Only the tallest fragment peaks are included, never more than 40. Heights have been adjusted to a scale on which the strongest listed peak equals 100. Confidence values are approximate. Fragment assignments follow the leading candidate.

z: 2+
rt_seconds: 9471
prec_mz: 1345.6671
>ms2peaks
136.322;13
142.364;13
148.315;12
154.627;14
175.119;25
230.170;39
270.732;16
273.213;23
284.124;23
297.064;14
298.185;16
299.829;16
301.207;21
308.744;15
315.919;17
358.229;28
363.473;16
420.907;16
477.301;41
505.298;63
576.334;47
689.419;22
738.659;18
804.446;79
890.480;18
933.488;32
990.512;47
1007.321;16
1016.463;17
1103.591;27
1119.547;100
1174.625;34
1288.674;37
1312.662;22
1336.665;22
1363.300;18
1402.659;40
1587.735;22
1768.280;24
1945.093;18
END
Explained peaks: 175.119 y1 +R | 1119.547 y9 | 1402.659 y12 +PAD | 1587.735 y14 +AN | 301.207 b1 +[+229.1629]-A | 358.229 b2 +G | 505.298 b3 +F | 576.334 b4 +A | 689.419 b5 +L | 804.446 b6 +D | 933.488 b7 +E | 990.512 b8 +G | 1103.591 b9 +L | 1174.625 b10 +A | 1288.674 b11 +N | 273.213 a1 | 477.301 a3 | 1336.665 prec-18^2+ | 284.124 internal PAD | 230.170 whole tag
Leading candidate: [+229.1629]-AGFALDEGLANPADAFTVFYSER (0.99)
Modified residues: a TMT 6/10/11-plex tag on the N-terminus
Mass error: -1.1 ppm
Intensity explained: 70%
Cleavages seen: 13 of 22
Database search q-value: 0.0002
Protein: N-acyl-aliphatic-L-amino acid amidohydrolase (GFUS, A0ABI8A0W7)
Location: 219-241
Order not shown by the fragments: P12-D14, A15-E22

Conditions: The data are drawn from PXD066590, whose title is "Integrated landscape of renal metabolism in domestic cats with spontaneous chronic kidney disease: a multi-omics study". Sample origin: Felis catus. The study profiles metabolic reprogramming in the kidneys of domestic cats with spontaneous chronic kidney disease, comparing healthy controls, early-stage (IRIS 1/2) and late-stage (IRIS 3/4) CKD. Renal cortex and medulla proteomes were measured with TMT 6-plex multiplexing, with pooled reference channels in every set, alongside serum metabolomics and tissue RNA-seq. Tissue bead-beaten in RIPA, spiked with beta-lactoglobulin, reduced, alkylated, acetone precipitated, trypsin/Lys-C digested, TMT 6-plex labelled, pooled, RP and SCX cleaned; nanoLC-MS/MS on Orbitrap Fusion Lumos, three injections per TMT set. Conditions of this sample: material: kidney medulla. Enzymatic digestion was performed using trypsin. Spectra were acquired on Orbitrap Fusion Lumos.